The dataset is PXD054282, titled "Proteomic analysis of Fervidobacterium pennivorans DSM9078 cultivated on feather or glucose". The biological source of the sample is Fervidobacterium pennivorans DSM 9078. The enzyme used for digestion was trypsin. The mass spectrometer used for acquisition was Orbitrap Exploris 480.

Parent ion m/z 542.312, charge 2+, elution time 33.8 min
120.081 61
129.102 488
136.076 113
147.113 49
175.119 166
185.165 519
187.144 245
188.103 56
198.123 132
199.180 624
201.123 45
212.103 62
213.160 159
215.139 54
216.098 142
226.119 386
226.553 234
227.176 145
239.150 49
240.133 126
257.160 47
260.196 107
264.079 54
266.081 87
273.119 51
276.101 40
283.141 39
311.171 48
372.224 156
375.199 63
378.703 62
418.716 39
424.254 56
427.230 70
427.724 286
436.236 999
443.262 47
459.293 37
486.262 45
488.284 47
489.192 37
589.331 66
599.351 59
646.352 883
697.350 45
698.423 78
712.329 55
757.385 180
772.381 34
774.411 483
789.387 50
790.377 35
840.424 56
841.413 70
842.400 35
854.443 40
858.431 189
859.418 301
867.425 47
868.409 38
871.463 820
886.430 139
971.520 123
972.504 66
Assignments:
175.12,y1 +R
375.20,y3 +AE
488.28,y4 +L
589.33,y5 +T
646.35,y6 +G
774.41,y7 +Q
871.46,y8 +P
436.24,y8++
213.16,b2 +LV
757.39,y7-NH3
378.70,y7-H2O++
854.44,y8-NH3
427.23,y8-H2O++
427.72,y8-NH3++
185.17,a2
187.14,int TL-CO
198.12,int PQ-CO
215.14,int TL
226.12,int PQ
283.14,int PQG
Best hit: LVPQGTLAER [99%]
Molecular formula: C47H82N14O15
Calculated monoisotopic mass: 1082.6084 Da
Matched intensity: 56%
Cleavages seen: 7 of 9
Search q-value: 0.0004
Species: Fervidobacterium pennivorans